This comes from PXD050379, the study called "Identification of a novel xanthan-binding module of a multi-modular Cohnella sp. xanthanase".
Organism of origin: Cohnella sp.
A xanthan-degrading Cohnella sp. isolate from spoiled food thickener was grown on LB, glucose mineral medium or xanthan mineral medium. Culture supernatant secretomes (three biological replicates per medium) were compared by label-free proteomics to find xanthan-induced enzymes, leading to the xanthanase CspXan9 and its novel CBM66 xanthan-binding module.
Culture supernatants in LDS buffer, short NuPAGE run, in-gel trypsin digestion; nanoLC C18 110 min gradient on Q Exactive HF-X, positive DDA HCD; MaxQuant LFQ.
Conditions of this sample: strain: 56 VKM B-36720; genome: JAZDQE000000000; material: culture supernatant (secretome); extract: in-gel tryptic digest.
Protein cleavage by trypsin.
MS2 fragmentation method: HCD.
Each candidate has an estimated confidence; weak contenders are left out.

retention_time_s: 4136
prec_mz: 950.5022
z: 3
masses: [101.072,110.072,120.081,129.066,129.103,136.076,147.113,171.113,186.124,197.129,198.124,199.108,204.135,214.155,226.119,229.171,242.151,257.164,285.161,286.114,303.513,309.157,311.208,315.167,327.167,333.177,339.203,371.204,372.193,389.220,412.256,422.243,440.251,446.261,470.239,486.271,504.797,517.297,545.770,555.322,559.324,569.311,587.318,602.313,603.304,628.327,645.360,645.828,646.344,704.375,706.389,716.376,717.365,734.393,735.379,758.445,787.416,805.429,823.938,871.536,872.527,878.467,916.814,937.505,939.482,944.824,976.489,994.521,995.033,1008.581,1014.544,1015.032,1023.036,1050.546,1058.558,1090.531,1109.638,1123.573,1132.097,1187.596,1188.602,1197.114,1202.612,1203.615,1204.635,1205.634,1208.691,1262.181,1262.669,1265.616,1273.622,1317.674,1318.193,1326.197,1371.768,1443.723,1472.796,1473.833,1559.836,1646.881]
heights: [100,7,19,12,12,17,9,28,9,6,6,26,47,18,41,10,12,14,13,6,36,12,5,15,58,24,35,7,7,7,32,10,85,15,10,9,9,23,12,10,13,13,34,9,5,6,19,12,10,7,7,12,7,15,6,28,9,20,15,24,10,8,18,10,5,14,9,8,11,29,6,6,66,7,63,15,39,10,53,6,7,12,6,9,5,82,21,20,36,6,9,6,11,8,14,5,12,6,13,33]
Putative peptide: TPQIFFAGNNISSTYVTHLLQALEGK
Probability correct: 99%
Modified residues: none; Elemental formula: C130H201N33O39; Theoretical neutral mass: 2848.4759 Da; Mass error: +3.1 ppm; Explained intensity: 84%; Backbone bonds with an ion: 25 of 25; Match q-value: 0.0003
Peak identities: imm. Q = 101.072, imm. H = 110.072, imm. F = 120.081, int. AG = 129.066, y1-H2O = 129.103, imm. Y = 136.076, y1 = 147.113, a2 = 171.113, y2-H2O = 186.124, int. PQ-CO = 198.124, b2 = 199.108, y2 = 204.135, int. QI-CO = 214.155, int. PQ = 226.119, int. QI = 242.151, int. GNN = 286.114, b3-H2O = 309.157, y3-H2O = 315.167, b3 = 327.167, y3 = 333.177, int. PQI = 339.203, y7-NH3++ = 371.204, int. QIF = 389.220, a4 = 412.256, b4-H2O = 422.243, b4 = 440.251, y4 = 446.261, int. PQIF = 486.271, y9++ = 504.797, y5 = 517.297, y10++ = 555.322, a5 = 559.324, b5-H2O = 569.311, b5 = 587.318, y6-NH3 = 628.327, y6 = 645.360, int. PQIFFA = 704.375, a6 = 706.389, b6-H2O = 716.376, b6-NH3 = 717.365, b6 = 734.393, y7 = 758.445, b7-H2O = 787.416, b7 = 805.429, y15++ = 823.938, y8 = 871.536, y25+++ = 916.814, y17++ = 937.505, p-NH3+++ = 944.824, b9 = 976.489, y18++ = 994.521, y9 = 1008.581, y19++ = 1023.036, y20++ = 1058.558, b10 = 1090.531, y10 = 1109.638, y21-NH3++ = 1123.573, y21++ = 1132.097, y22-NH3++ = 1197.114, b22++ = 1202.612, b11 = 1203.615, y22++ = 1205.634, y11 = 1208.691, y23++ = 1262.181, b12-NH3 = 1273.622, y24-NH3++ = 1317.674, y24++ = 1326.197, y12 = 1371.768, y13 = 1472.796, y14 = 1559.836, y15 = 1646.881